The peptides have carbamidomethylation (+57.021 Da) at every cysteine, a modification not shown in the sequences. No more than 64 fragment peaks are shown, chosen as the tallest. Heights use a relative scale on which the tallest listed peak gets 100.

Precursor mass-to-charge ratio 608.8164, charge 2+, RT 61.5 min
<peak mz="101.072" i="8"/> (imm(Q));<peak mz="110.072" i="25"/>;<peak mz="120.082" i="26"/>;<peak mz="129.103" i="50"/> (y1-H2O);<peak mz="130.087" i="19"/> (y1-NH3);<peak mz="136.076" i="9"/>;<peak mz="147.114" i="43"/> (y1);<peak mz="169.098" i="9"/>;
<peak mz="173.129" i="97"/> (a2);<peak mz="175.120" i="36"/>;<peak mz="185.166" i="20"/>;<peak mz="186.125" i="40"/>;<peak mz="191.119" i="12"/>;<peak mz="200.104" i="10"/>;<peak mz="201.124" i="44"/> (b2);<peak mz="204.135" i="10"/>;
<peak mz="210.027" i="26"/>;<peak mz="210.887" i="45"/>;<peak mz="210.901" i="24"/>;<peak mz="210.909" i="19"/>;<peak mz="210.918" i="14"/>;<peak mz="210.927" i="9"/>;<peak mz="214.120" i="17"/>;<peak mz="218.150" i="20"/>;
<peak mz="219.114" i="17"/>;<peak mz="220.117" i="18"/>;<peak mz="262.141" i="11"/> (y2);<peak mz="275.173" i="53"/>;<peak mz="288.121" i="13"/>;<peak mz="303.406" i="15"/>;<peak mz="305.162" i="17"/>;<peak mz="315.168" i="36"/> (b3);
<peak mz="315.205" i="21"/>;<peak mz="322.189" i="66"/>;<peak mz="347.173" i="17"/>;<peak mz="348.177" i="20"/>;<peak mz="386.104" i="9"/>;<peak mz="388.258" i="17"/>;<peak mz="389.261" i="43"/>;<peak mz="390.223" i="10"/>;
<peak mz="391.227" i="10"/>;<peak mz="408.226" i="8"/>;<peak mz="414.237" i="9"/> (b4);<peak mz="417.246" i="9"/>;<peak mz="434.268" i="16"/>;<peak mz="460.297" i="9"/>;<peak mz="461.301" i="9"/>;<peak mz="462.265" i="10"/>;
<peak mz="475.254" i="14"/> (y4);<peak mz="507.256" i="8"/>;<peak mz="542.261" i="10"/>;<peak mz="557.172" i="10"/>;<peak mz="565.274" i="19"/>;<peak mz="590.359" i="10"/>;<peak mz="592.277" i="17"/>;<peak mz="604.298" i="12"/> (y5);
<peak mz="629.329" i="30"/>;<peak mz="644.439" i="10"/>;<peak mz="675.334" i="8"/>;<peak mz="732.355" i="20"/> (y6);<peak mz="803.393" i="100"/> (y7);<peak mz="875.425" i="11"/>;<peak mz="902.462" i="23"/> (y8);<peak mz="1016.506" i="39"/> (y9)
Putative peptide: SLNVAQENVDK
Reliability: near certain
Mods: none | Calculated mass: 1215.6095 Da | Error: +7.2 ppm | Cleavages seen: 8 of 10 | Neutral mass: 1215.618 Da | Stretches of unproven order: S1-L2, N8-V9

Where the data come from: In terms of species, the sample is from Drosophila melanogaster. enzyme=trypsin. Tandem mass spectra were obtained by HCD.